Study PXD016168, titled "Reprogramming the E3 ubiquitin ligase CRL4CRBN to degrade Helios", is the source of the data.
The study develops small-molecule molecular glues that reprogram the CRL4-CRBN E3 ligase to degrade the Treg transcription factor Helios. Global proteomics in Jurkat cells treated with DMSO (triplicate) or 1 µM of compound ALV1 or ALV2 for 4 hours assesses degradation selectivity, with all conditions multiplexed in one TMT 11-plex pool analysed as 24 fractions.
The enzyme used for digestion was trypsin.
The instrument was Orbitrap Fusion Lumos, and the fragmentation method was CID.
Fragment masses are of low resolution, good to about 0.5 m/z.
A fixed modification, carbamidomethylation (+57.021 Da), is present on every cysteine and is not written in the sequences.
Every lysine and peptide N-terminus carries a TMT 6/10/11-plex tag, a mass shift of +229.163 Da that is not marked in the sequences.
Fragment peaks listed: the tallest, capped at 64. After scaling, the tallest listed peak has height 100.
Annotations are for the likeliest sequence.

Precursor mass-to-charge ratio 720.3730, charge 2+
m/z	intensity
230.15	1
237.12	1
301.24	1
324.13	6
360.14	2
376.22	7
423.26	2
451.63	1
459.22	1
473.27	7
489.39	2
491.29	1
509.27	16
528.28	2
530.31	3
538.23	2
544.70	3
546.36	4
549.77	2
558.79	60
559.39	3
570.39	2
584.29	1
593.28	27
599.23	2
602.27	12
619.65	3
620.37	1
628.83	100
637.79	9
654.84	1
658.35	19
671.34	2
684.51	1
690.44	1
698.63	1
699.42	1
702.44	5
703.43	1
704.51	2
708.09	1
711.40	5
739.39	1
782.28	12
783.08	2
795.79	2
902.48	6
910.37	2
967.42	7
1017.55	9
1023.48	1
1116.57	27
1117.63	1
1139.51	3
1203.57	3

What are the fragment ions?
- 237.12: y2
- 324.13: y3
- 530.31: b3
- 538.23: y5
- 658.35: b4
- 711.40: prec-H2O^2+
- 782.28: y7
- 783.08: y7 13C
- 902.48: b6
- 910.37: y8
- 1017.55: b7
- 1116.57: b8
- 1117.63: b8 13C
- 1139.51: y10
- 1203.57: b9

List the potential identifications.
ATQQPFDVSAF (99%)

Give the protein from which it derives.
Cytochrome b-c1 complex subunit 2, mitochondrial (UQCRC2, P22695), residues 316 to 326.